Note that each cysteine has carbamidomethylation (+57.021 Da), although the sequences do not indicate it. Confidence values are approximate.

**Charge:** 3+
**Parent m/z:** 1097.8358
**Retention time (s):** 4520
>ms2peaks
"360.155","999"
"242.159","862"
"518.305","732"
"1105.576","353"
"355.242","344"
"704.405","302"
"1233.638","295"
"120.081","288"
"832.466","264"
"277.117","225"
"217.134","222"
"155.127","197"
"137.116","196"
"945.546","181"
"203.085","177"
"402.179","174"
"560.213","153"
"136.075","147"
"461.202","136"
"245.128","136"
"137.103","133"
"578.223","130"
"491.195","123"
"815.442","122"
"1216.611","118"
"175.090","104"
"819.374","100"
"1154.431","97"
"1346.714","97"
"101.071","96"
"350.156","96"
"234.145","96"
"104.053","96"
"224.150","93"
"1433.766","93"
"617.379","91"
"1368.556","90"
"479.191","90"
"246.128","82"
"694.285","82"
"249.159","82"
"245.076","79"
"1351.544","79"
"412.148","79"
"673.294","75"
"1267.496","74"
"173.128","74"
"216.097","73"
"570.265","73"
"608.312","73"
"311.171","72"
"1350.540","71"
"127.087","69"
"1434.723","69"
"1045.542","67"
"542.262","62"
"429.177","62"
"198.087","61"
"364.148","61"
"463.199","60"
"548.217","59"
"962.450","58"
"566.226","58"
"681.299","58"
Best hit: AMFESQSEDELTPFDMSIQCIQSVYISK(+8.01)
Assignment confidence: near certain, 99%
Not ruled out: nothing close
Mods: a heavy SILAC label on K28
Elemental formula: C136[13C]6H219N31[15N]2O50S3
Calculated monoisotopic mass: 3290.4913 Da
Backbone bonds with an ion: 20 of 27
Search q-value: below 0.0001
Taxon: Homo sapiens
Fragment annotation: 155.127 -> y1+ +K(+8.01); 242.159 -> y2+ +S; 355.242 -> y3+ +I; 518.305 -> y4+ +Y; 617.379 -> y5+ +V; 704.405 -> y6+ +S; 832.466 -> y7+ +Q; 945.546 -> y8+ +I; 1105.576 -> y9+ +C; 1233.638 -> y10+ +Q; 1346.714 -> y11+ +I; 1433.766 -> y12+ +S; 203.085 -> b2+ +AM; 350.156 -> b3+ +F; 479.191 -> b4+ +E; 566.226 -> b5+ +S; 694.285 -> b6+ +Q; 1154.431 -> b10+; 1267.496 -> b11+ +L; 1368.556 -> b12+ +T; 137.116 -> y1-H2O+; 224.150 -> y2-H2O+; 815.442 -> y7-NH3+; 1216.611 -> y10-NH3+; 608.312 -> y10-H2O++; 548.217 -> b5-H2O+; 1350.540 -> b12-H2O+; 1351.544 -> b12-NH3+; 175.090 -> a2+; 198.087 -> internal SQ-H2O; 216.097 -> internal SQ; 217.134 -> internal PF-CO; 245.076 -> internal ED; 245.128 -> internal PF; 277.117 -> internal FE; 360.155 -> internal PFD; 364.148 -> internal FES; 402.179 -> internal IQC; 461.202 -> internal TPFD; 491.195 -> internal PFDM; 578.223 -> internal PFDMS; 101.071 -> Imm-Q; 104.053 -> Imm-M; 120.081 -> Imm-F; 136.075 -> Imm-Y

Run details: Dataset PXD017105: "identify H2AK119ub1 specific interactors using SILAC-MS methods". Sample source (organism): Homo sapiens. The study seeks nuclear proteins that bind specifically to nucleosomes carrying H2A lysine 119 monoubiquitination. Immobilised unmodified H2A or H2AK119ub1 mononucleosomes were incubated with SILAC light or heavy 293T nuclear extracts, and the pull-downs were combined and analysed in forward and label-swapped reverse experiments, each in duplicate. Proteolytic enzyme: trypsin. Acquired on Q Exactive with HCD.